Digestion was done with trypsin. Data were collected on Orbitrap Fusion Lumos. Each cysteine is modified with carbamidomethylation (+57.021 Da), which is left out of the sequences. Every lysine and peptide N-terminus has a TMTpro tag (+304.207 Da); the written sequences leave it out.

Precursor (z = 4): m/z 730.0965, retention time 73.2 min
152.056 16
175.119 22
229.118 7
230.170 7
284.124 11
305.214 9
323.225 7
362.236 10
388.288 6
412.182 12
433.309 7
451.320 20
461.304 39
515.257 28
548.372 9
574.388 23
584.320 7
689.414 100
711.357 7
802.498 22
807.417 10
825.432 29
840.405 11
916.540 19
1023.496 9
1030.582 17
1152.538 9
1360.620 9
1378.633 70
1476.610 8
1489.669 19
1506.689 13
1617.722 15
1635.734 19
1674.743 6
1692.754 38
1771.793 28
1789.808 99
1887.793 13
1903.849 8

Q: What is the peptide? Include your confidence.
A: GVLDLNNPGEQPEEES[Phospho]PGRPQDR, probability 99%

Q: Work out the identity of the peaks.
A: 175.119 (y1), 229.118 (int(LD)), 284.124 (int(PGE)), 305.214 (intact tag), 362.236 (b1), 412.182 (int(PGEQ)), 433.309 (a2), 461.304 (b2), 515.257 (y4), 574.388 (b3), 689.414 (b4), 711.357 (y6-NH3), 802.498 (b5), 807.417 (y7-H2O), 825.432 (y7), 916.540 (b6), 1023.496 (y9-H3PO4), 1030.582 (b7), 1152.538 (y10-H3PO4), 1378.633 (y12-H3PO4), 1476.610 (y12), 1506.689 (y13-H3PO4), 1635.734 (y14-H3PO4), 1692.754 (y15-H3PO4), 1789.808 (y16-H3PO4), 1887.793 (y16), 1903.849 (y17-H3PO4)

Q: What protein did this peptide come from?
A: Histone-lysine N-methyltransferase 2B (Kmt2b, O08550), residues 2331 to 2353.

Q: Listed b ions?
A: b1, b2, b3, b4, b5, b6 and b7.

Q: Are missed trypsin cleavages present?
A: No missed sites.